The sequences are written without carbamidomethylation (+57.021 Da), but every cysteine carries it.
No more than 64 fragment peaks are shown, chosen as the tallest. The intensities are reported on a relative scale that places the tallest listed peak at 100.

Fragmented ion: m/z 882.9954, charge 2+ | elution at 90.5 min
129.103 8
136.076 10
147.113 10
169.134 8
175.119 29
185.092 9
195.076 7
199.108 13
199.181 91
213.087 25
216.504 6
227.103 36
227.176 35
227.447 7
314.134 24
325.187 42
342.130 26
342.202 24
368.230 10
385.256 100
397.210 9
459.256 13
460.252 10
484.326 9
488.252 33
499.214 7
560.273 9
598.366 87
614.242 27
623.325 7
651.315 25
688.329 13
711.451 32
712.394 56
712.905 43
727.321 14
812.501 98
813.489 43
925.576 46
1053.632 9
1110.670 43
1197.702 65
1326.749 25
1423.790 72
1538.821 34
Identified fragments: y1 +R at 175.119; y3 +PL at 385.256; y4 +V at 484.326; y6 +GG at 598.366; y7 +L at 711.451; y8 +T at 812.501; y9 +I at 925.576; y10 +Q at 1053.632; y11 +G at 1110.670; y12 +S at 1197.702; y13 +E at 1326.749; y14 +P at 1423.790; y14^2+ at 712.394; y15 +D at 1538.821; b2 +LI at 227.176; b3 +D at 342.202; y3-17 at 368.230; a2 at 199.181; DP-28 internal at 185.092; PE-28 internal at 199.108; DP internal at 213.087; PE internal at 227.103; PES internal at 314.134; DPE internal at 342.130; PESGQ internal at 499.214
ID: LIDPESGQITLGGVPLR
Conf.: 99%
Modified residues: none
Formula: C78H133N21O25
Theoretical neutral mass: 1763.9781 Da
Bonds covered: 13 of 16
From protein: ABC transporter related protein (Pden_0730, A1AZZ8)
Protein positions: 390-406
Precursor neutral mass: 1763.976 Da
Residues the ladder does not order: P15-L16

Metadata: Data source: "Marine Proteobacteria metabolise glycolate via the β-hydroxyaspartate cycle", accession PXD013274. The sample originates from Paracoccus denitrificans PD1222. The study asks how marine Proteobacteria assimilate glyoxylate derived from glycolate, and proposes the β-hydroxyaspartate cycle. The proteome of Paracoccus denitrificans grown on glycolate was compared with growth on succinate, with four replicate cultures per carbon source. Sample details: strain: PD1222; material: cells; time: mid-exponential phase; extract: SDS lysate, tryptic peptides (SP3). The enzyme used for digestion was trypsin. The measurements were made on Q Exactive.